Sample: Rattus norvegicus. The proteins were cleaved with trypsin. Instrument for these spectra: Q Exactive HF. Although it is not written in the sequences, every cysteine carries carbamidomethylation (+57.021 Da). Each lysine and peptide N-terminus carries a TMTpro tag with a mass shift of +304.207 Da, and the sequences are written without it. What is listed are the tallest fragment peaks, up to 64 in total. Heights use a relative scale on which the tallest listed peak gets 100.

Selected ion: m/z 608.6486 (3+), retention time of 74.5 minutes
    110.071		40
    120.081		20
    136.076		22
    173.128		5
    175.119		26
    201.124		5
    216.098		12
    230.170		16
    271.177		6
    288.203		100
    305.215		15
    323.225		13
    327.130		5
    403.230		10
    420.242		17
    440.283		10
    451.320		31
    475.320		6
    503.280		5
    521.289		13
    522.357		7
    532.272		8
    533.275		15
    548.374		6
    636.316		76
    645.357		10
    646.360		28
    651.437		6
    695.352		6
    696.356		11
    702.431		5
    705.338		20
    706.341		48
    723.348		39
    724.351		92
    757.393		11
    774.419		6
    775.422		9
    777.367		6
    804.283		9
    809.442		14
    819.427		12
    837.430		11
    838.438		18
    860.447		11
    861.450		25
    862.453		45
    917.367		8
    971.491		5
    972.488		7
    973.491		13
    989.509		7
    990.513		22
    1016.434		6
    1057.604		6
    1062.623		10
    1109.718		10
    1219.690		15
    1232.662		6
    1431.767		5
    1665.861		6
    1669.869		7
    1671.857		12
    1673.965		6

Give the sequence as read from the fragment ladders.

Charge 3+ and m/z 608.6486 put the neutral mass of the precursor at 1822.924 Da.

For the y series, read from the C-terminus and start from water plus a proton (19.018):
y1 175.119: +156.101 = R
y2 288.203: +113.084 = L/I
y3 403.230: +115.027 = D
y4 532.272: +129.042 = E
y5 645.357: +113.085 = L/I
y7 860.447: +215.090 = tentatively N + T, or Q + S, order unknown
From the end of the y ladder to the whole peptide (MH+): 963.48 = an unassigned stretch

Beginning at a proton (1.007), read the b ions from the N-terminus:
b1 420.242: +419.235 = D with the terminal +304.21
b2 521.289: +101.047 = T
b3 636.316: +115.027 = D
b4 723.348: +87.032 = S

From b 723.348, y 860.447 and the neutral mass: 241.14 = tentatively L/I + Q, order unknown

Combined: DTDS[241.14 Da][215.090 Da]LEDLR. These steps give only the mass of each gap. Any L could be I.

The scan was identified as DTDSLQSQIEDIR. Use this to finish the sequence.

- LQ: calculated 241.143, observed 241.14
- SQ: calculated 215.091, observed 215.090
Peptide mass: 1822.923 Da (calculated).

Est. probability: 99%
Ion assignments: y_1 175.119, y_2 288.203, y_3 403.230, y_4 532.272, y_5 645.357, y_7 860.447, b_1 420.242, b_2 521.289, b_3 636.316, b_4 723.348, y_2-NH3 271.177, b_2-H2O 503.280, b_4-H2O 705.338, a_4 695.352, intact tag 305.215